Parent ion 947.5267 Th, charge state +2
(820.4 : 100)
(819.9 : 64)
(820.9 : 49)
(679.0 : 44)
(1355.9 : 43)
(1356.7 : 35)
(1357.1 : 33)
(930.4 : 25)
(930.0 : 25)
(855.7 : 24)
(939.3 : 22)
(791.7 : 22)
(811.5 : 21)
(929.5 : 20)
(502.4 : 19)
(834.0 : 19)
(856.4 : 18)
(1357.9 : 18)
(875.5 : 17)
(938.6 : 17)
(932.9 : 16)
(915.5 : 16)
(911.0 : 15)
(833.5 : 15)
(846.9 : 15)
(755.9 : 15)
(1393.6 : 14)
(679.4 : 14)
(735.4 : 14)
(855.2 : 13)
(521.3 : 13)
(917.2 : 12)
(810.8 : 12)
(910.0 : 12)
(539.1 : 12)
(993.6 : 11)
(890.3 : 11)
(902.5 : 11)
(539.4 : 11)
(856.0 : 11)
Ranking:
#1 SPAPGEPPFIKVGDKVQK	90%
Modifications: none
Monoisotopic mass: 1893.0360 Da
Precursor mass error: +1.5 ppm
Share of listed intensity explained: 30%
Cleavages seen: 5 of 17
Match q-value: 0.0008
Observed mass: 1893.039 Da
Labelled peaks:
* 820.4 = y(15)^2+
* 1355.9 = y(12)
* 1356.7 = y(12) iso1
* 855.7 = y(16)^2+
* 502.4 = y(4)
* 938.6 = prec-H2O^2+
* 521.3 = b(6)-H2O
* 539.1 = b(6)
* 993.6 = b(10)

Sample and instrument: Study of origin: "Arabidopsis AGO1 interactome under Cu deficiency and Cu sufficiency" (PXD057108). The origin of the sample is Arabidopsis thaliana. Sample details: strain: Col-0; material: seedlings; time: 12 days growth; extract: Strep-Tactin affinity purification of TST-AGO1 complexes. Proteolysis: trypsin. MS instrument: Orbitrap Fusion | fragmentation: CID. Fragment tolerance: 0.5 m/z.